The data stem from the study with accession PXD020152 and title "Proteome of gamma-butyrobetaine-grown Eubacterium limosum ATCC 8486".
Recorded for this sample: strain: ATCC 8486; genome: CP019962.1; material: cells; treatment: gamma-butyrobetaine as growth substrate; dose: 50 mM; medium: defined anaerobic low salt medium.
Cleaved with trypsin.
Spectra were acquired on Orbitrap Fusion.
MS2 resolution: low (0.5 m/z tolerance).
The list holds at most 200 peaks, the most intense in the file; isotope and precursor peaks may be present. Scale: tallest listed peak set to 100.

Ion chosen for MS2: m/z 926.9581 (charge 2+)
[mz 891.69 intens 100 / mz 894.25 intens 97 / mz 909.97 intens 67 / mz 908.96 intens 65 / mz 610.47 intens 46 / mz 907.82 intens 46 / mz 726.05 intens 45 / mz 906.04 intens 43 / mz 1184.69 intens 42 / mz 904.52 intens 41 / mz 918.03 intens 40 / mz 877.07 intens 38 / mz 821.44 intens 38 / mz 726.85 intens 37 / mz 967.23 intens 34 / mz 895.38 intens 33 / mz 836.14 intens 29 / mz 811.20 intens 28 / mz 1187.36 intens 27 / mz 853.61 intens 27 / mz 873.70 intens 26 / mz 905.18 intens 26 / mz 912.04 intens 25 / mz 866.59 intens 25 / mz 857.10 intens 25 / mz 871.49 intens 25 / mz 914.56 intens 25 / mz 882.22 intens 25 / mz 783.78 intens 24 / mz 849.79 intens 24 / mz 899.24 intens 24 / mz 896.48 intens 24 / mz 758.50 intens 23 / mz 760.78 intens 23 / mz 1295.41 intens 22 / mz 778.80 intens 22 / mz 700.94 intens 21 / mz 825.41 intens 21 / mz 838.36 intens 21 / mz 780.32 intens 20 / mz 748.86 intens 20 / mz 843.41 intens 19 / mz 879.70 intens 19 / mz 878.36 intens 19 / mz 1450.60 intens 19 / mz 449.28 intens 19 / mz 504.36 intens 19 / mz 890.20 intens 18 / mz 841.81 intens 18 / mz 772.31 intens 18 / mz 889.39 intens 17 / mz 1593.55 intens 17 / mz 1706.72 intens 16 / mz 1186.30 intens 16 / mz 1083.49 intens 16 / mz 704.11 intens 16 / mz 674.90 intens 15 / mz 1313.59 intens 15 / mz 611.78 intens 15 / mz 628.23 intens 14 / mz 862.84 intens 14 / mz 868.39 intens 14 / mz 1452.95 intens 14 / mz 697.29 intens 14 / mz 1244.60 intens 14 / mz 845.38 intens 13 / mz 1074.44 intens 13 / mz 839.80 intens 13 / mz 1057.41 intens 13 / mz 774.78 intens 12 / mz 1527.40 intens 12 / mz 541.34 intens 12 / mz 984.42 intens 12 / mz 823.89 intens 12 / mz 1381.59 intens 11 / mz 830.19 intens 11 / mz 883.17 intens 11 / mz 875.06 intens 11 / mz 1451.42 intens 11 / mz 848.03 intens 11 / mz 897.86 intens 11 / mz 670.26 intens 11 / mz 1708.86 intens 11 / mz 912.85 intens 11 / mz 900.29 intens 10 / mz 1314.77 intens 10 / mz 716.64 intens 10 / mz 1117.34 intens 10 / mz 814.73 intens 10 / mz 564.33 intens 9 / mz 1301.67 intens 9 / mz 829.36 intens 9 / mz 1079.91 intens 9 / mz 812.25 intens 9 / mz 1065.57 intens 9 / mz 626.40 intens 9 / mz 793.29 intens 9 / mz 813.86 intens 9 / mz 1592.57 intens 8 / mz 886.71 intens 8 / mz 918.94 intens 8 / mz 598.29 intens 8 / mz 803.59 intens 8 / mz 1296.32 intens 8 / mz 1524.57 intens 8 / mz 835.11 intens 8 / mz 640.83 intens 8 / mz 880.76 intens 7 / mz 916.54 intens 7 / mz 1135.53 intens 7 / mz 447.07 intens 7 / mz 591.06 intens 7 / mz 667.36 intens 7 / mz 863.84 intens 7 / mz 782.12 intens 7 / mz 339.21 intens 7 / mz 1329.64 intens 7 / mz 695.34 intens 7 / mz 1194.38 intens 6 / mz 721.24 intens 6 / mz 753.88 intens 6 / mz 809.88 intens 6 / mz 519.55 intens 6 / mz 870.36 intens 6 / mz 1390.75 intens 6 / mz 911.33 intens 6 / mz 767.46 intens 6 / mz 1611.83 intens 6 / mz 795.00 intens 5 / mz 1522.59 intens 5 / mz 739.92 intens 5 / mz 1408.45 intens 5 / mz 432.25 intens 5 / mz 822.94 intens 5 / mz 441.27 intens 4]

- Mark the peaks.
  610.47 y6, 667.36 y7, 780.32 y8, 1083.49 y11, 1184.69 y12, 1313.59 y13, 1450.60 y14, 726.05 y14^2, 871.49 b8, 1706.72 b17, 1065.57 y11-H2O, 853.61 b8-H2O or y17^2, 918.03 precursor-H2O^2, 1314.77 y13 M+1, 1451.42 y14 M+1

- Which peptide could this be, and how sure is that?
  FIAAHETTSDLGYSAAAK - 0.99

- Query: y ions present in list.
  y6, y7, y8, y11, y12, y13 and y14.

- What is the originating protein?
  Beta-ketoacyl-[acyl-carrier-protein] synthase III (fabH, A0AAC9QW30), residues 43 to 60.

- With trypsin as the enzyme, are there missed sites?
  None.